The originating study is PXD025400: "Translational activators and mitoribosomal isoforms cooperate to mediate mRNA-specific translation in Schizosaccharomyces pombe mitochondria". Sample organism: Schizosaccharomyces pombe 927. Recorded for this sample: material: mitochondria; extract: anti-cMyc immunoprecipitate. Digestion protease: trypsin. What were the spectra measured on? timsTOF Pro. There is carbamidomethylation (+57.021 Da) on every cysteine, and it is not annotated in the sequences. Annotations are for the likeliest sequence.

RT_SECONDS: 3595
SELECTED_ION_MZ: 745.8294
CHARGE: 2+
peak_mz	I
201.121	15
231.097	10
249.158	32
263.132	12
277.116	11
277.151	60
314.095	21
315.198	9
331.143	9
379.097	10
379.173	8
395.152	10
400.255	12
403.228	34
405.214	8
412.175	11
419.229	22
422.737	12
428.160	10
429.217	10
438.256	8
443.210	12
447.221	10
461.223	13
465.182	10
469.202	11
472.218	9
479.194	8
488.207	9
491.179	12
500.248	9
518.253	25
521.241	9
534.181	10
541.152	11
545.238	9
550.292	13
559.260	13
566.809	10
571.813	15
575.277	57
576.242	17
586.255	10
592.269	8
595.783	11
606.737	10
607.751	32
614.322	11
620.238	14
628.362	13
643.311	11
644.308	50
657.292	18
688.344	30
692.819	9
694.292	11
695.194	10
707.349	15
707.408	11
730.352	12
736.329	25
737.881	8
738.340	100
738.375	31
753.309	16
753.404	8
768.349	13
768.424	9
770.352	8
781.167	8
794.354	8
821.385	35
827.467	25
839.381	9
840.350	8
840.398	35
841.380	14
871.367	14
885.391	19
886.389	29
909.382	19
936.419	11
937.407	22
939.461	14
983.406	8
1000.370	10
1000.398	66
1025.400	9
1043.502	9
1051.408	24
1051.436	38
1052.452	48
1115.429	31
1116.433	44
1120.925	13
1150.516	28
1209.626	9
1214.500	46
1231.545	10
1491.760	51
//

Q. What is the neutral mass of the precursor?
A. 1489.644 Da. Working: subtract the proton mass 1.00728 from the m/z, then multiply by 2.

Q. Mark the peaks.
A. y3+ +IDR (403.23) | y4+ +D (518.25) | y5+ +G (575.28) | y6+ +Y (738.34) | y8+ +DM(+15.99) (1000.40) | y9+ +D (1115.43) | y10+ +V (1214.50) | y10++ (607.75) | b2+ +IY (277.15) | b6+ (753.31) | y4-H2O+ (500.25) | a2+ (249.16)

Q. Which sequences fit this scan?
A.
1. IYVDDM(+15.99)YGDIDR: 0.99

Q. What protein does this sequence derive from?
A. LSM1-LSM7 complex subunit lsm1 (lsm1, P87173), residues 56 to 67.

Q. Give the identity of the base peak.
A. The ion y6+ accounts for m/z 738.340: the last 6 residues (YGDIDR), charge 1+.